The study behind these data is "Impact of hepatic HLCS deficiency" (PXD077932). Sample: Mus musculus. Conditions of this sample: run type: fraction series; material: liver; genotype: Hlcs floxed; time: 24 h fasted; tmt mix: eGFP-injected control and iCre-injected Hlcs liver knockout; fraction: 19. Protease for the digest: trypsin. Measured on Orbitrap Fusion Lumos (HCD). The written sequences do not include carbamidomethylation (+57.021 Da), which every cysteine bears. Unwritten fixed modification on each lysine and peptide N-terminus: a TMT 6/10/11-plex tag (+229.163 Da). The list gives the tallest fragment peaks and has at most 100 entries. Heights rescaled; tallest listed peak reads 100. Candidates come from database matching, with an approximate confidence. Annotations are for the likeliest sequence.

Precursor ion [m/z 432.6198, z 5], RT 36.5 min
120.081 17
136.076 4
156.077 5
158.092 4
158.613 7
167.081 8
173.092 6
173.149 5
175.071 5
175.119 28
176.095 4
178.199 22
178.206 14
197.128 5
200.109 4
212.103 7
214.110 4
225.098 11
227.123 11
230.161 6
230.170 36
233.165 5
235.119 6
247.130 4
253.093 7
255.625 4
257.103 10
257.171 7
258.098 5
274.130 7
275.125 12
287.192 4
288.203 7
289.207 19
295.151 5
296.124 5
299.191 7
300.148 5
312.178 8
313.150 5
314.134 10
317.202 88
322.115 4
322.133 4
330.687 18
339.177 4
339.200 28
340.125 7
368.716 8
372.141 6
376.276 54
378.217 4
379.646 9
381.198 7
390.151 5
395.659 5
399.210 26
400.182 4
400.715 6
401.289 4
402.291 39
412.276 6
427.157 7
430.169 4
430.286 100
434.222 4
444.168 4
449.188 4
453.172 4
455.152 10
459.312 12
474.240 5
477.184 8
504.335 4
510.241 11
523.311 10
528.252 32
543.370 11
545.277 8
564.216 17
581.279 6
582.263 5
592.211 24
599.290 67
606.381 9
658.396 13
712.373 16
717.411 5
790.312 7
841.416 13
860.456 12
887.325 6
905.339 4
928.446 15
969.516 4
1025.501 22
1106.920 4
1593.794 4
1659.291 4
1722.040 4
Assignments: 175.12 y1; 312.18 y2; 399.21 y3; 200.11 y3^2; 528.25 y4; 599.29 y5; 300.15 y5^2; 712.37 y6; 841.42 y7; 928.45 y8; 1025.50 y9; 317.20 b1; 430.29 b2; 543.37 b3; 658.40 b4; 860.46 b6; 158.09 y1-NH3; 295.15 y2-NH3; 381.20 y3-H2O; 510.24 y4-H2O; 255.63 y4-H2O^2; 581.28 y5-H2O; 582.26 y5-NH3; 412.28 b2-H2O; 289.21 a1; 402.29 a2; 225.10 internal SH; 235.12 internal HP; 247.13 internal HH-CO; 253.09 internal DH; 275.13 internal HH; 296.12 internal PSE-H2O; 314.13 internal PSE; 322.12 internal SDH-H2O; 340.13 internal SDH; 390.15 internal DHH; 455.15 internal DSDH; 477.18 internal SDHH; 230.17 intact tag
Putative peptide: SLLDSDHHPSEIAESHR - 0.99
Mods: only the fixed ones
Elemental formula: C88[13C]4H144N27[15N]O32
Theoretical neutral mass: 2158.0606 Da
Intensity explained: 58%
Bonds covered: 14 of 16
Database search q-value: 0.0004
Organism: Mus musculus
Measured neutral mass: 2158.063 Da
Residues the ladder does not order: S5-D6